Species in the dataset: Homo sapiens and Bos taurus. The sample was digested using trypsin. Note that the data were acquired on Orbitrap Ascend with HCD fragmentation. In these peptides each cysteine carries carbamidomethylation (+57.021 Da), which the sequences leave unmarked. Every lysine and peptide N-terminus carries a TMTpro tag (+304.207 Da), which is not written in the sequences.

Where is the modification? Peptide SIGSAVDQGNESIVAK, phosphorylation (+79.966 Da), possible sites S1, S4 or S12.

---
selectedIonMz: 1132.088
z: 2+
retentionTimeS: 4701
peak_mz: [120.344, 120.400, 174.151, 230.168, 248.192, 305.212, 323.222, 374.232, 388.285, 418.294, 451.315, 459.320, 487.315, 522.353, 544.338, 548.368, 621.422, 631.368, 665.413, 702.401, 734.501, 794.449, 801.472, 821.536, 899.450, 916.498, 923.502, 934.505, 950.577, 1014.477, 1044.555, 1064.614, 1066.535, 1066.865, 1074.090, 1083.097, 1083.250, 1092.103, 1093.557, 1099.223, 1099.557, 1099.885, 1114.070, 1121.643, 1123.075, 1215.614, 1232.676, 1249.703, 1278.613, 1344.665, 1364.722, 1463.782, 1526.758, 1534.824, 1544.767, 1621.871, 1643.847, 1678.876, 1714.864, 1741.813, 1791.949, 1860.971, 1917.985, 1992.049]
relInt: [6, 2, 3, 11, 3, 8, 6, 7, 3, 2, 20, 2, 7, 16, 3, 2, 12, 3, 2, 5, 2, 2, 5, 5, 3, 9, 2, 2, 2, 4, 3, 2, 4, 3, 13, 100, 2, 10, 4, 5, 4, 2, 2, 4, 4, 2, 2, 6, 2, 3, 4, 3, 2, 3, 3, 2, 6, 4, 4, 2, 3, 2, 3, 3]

Compatible with y13 at 1621.871, y14 at 1678.876 and y15 at 1791.949: S1. Not compatible: S4. The ions y5 at 821.536, y9 at 1249.703 and y10 at 1364.722 fit S1 and not S12. The modified site is S1, giving S(ph)IGSAVDQGNESIVAK.

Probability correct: 0.99
Ions assigned:
1083.097	prec-H3PO4²⁺
451.315	y1
522.353	y2
621.422	y3
916.498	b7-H3PO4
305.212	whole tag
487.315	b2-H3PO4
1249.703	y9
1643.847	b14-H3PO4
702.401	b5-H3PO4
801.472	b6-H3PO4
821.536	y5
1364.722	y10
1014.477	b7
1678.876	y14
1121.643	y8
1123.075	prec-H2O²⁺
1714.864	b15-H3PO4
1544.767	b13-H3PO4
1044.555	b8-H3PO4
1463.782	y11
631.368	b4-H3PO4
1344.665	b11-H3PO4
1791.949	y15
899.450	b6
1534.824	y12
544.338	b3-H3PO4
1232.676	y9-NH3
734.501	y4
1621.871	y13
1741.813	b14
950.577	y6
1064.614	y7
1215.614	b10-H3PO4